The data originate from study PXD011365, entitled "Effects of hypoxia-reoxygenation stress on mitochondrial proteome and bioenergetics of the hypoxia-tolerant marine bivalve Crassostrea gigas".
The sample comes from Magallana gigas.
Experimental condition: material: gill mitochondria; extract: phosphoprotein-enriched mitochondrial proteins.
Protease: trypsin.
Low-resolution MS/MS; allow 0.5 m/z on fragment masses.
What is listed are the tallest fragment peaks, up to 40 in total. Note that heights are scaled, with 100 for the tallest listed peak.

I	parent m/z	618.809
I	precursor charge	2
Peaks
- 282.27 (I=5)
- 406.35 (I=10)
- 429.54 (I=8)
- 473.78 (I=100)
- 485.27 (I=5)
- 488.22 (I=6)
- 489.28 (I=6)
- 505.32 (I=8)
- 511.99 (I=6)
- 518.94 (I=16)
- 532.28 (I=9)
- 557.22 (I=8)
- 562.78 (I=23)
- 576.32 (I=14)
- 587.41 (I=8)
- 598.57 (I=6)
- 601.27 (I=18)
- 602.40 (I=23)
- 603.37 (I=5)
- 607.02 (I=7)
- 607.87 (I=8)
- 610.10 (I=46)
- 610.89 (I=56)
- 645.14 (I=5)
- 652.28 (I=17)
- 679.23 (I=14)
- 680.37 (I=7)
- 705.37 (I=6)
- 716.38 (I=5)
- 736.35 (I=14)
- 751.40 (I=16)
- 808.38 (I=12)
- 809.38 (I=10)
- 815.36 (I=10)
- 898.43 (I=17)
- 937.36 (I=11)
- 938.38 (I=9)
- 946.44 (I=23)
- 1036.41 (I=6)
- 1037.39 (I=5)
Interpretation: LSVEEFEQQK
P(correct): 99%
Next best: none in contention
Calculated monoisotopic mass: 1235.6034 Da
Explained intensity: 23%
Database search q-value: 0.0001
Neutral mass: 1235.603 Da
Residues whose order the peaks leave open: L1-S2, E7-K10
Peaks accounted for:
610.10	precursor-18(2+)
518.94	y8(2+)
679.23	y5
808.38	y6
937.36	y7
532.28	y4
680.37	y5+i
705.37	b6
1036.41	y8
282.27	b3-18